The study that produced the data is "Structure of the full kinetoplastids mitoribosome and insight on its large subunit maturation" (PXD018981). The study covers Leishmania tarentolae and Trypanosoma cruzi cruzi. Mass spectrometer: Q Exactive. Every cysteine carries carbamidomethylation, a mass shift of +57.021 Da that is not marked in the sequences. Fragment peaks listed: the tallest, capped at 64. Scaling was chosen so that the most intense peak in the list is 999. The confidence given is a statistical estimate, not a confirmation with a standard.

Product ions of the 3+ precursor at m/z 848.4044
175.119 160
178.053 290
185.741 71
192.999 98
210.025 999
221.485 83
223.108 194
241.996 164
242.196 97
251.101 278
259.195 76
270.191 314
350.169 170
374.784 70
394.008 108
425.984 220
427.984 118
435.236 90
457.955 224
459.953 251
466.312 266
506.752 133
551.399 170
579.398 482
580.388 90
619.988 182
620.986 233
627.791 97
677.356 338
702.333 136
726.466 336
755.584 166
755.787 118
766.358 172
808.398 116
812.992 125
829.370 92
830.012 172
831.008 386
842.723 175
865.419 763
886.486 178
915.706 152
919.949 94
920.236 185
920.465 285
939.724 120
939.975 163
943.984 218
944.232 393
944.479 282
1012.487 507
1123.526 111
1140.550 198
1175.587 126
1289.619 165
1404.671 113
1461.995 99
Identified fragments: 175.119 y1, 242.196 a2, 270.191 b2, 435.236 b7-NH3²⁺, 466.312 b4, 506.752 y9²⁺, 551.399 a5, 579.398 b5, 627.791 y11²⁺, 677.356 y6, 702.333 b11²⁺, 726.466 b6, 766.358 b12²⁺, 808.398 y7, 829.370 y14²⁺, 842.723 parent-NH3³⁺, 865.419 y8, 886.486 b7, 1012.487 y9, 1123.526 y10-NH3, 1140.550 y10, 1175.587 b9, 1289.619 b10
Sequence: RIPVIFCCENNQFGMGTSKER
Reliability: 0.99
Matched intensity: 43%
Bonds covered: 13 of 20
Residues the ladder does not order: R1-I2, P3-V4, C8-E9, G16-E20